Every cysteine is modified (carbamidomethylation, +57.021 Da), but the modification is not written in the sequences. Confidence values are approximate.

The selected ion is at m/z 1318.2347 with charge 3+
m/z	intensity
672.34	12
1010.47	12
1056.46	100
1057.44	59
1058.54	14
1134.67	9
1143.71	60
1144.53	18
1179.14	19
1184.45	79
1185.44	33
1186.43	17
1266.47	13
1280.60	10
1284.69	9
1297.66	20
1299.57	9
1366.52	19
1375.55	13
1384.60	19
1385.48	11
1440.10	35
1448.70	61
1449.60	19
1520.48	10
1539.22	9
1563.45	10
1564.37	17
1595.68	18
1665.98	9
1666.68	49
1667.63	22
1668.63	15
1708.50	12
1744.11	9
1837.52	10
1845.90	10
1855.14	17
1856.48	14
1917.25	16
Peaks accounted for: 672.34 is y6, 1010.47 is b9, 1056.46 is y10, 1057.44 is y10 M+1, 1134.67 is y23-H2O++, 1143.71 is y23++, 1179.14 is y24++, 1184.45 is y12, 1185.44 is y12 M+1, 1280.60 is y13-NH3, 1284.69 is b24++, 1297.66 is y13, 1375.55 is b26-H2O++, 1384.60 is y14 or b26++, 1448.70 is b28++, 1520.48 is y30++, 1595.68 is b14, 1666.68 is b15, 1667.63 is b15 M+1, 1708.50 is y34++, 1837.52 is y36++, 1845.90 is b36-H2O++, 1855.14 is b36++
Interpretation: MFEESSDSPERGENAPSSVGTEDESIGAPTADNEANPK picked at isotope +1 (doubtful); MFEESSDSPERGEN[+0.9840]APSSVGTEDESIGAPTADNEANPK (doubtful)
Neutral mass: 3951.682 Da (M+1 peak)

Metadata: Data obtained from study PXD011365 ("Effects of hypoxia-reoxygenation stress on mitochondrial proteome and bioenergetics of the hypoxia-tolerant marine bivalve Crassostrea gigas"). Source species: Magallana gigas. Sample conditions: material: gill mitochondria; extract: phosphoprotein-enriched mitochondrial proteins. Digestion protease: trypsin. The fragment scans are low resolution (about ±0.5 m/z).